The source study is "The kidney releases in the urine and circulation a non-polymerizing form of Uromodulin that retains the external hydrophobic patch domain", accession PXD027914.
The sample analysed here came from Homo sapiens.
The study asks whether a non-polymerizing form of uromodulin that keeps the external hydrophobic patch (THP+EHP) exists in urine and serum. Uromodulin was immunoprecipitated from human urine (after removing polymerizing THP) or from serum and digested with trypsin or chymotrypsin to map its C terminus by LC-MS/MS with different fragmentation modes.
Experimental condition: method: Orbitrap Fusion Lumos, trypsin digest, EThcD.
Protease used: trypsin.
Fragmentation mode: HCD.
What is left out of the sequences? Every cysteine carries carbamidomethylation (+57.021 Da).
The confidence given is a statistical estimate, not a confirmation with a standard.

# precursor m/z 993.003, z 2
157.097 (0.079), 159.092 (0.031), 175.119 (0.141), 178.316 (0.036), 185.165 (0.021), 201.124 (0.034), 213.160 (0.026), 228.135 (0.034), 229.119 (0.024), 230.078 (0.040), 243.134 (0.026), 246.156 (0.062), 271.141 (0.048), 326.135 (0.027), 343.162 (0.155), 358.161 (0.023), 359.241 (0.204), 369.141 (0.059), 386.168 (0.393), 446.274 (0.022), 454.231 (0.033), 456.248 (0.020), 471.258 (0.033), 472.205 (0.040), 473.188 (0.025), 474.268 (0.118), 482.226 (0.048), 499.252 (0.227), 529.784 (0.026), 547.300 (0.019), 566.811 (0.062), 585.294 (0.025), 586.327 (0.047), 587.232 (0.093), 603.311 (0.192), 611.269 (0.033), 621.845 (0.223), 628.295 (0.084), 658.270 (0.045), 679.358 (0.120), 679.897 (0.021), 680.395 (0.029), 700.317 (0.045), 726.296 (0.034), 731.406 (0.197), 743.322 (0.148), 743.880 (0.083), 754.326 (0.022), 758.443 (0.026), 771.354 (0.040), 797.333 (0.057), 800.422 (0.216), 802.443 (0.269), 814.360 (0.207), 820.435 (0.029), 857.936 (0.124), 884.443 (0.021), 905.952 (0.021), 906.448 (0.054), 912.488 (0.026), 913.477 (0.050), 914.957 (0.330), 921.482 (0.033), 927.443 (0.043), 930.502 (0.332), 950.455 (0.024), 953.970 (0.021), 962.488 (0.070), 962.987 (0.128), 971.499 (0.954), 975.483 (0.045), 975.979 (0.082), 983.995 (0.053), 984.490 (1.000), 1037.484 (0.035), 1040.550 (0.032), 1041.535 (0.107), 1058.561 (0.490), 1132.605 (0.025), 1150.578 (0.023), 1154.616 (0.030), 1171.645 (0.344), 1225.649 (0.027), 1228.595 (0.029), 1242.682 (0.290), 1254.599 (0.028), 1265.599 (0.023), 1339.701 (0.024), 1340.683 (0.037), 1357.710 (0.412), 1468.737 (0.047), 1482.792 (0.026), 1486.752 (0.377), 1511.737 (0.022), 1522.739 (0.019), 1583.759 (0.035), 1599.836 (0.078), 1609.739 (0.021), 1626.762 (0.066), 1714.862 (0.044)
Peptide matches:
  (carb)-LNDLEDALQQAKEDLAR [60%]
Precursor neutral mass: 1983.991 Da
Peak assignments:
y1: 175.119
y2: 246.156
y3: 359.241
y4: 474.268
y5: 603.311
y6: 731.406
y7: 802.443
y8: 930.502
y9: 1058.561
y9²⁺: 529.784
y10: 1171.645
y10²⁺: 586.327
y11: 1242.682
y11²⁺: 621.845
y12: 1357.710
y12²⁺: 679.358
y13: 1486.752
y13²⁺: 743.880
y14: 1599.836
y14²⁺: 800.422
y15: 1714.862
y15²⁺: 857.936
y16²⁺: 914.957
b1: 157.097
b2: 271.141
b3: 386.168
b4: 499.252
b5: 628.295
b6: 743.322
b7: 814.360
b8: 927.443
b11: 1254.599
b13: 1511.737
b14: 1626.762
b16²⁺: 905.952
y8-H2O: 912.488
y8-NH3: 913.477
y9-H2O: 1040.550
y9-NH3: 1041.535
y10-NH3: 1154.616
y11-NH3: 1225.649
y12-H2O: 1339.701
y12-NH3: 1340.683
y13-H2O: 1468.737
y16-NH3²⁺: 906.448
b3-NH3: 369.141
b4-NH3: 482.226
b5-NH3: 611.269
b6-NH3: 726.296
b7-NH3: 797.333
b9-H2O: 1037.484
b14-NH3: 1609.739
a4: 471.258
p-H2O²⁺: 983.995
p-NH3²⁺: 984.490
int(DL-CO): 201.124
int(DL): 229.119
int(ND): 230.078
int(LE): 243.134
int(NDL): 343.162
int(DLE): 358.161
int(NDLE): 472.205
int(DLED): 473.188